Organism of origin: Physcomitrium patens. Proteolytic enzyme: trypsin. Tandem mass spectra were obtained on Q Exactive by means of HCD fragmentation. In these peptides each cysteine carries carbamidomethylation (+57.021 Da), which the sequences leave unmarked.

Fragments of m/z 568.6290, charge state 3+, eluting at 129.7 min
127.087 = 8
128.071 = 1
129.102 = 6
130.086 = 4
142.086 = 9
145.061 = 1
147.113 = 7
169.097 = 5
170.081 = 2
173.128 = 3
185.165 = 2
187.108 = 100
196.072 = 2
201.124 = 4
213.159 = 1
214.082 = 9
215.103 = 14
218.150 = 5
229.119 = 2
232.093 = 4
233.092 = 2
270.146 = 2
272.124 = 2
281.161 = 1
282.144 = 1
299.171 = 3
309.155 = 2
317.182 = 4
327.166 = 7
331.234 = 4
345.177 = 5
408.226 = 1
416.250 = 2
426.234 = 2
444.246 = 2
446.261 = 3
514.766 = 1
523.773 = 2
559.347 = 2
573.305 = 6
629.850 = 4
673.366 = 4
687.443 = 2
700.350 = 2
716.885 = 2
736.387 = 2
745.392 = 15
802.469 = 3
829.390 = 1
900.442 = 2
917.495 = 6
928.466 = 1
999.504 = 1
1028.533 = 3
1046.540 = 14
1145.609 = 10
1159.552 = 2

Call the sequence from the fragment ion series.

For the precursor at m/z 568.6290 in charge state 3+, the neutral mass is 1702.865 Da.

From the C-terminus, the y series, with water plus one proton (19.018) as its origin:
y1 147.113: +128.095 = K
y2 218.150: +71.037 = A
y3 331.234: +113.084 = L/I
y4 446.261: +115.027 = D
y5 559.347: +113.086 = L/I
y6 687.443: +128.096 = K
y7 802.469: +115.026 = D
y8 917.495: +115.026 = D
y9 1046.540: +129.045 = E
y10 1145.609: +99.069 = V
Subtract the last y ion from the whole peptide (MH+): 558.26 = residues not identified by this step

b series (read from the N-terminus; start 1.007, a proton):
b2 215.103: +214.096 = perhaps D + V (order unknown)
b3 272.124: +57.021 = G

Between the cleavages of b 272.124 and y 1145.609, by the precursor mass: 287.15 = perhaps M + R, or T + W (order unknown)

From these steps alone: [gap 214.096]G[gap 287.15]VEDDKLDLAK. Mass does not tell L from I, so L stands for either.

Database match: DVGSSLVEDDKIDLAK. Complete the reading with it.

DV accounts for the 214.096 gap (calc. 214.095).
SSL accounts for the 287.15 gap (calc. 287.148).
Peptide mass: 1702.863 Da (calculated).

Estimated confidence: confident
Matched peaks: y1 +K at 147.113 | y2 +A at 218.150 | y3 +L at 331.234 | y4 +D at 446.261 | y5 +I at 559.347 | y6 +K at 687.443 | y7 +D at 802.469 | y8 +D at 917.495 | y9 +E at 1046.540 | y9^2+ at 523.773 | y10 +V at 1145.609 | y10^2+ at 573.305 | y11^2+ +L at 629.850 | y12^2+ +S at 673.366 | y13^2+ +S at 716.885 | y14^2+ +G at 745.392 | b2 +DV at 215.103 | b3 +G at 272.124 | y1-H2O at 129.102 | y1-NH3 at 130.086 | y2-NH3 at 201.124 | y9-H2O at 1028.533 | y9-H2O^2+ at 514.766 | y14-H2O^2+ at 736.387 | a2 at 187.108 | int. GS at 145.061 | int. LV-CO at 185.165 | int. LV at 213.159 | int. GSS-H2O at 214.082 | int. VE at 229.119 | int. GSS at 232.093 | int. GSSL at 345.177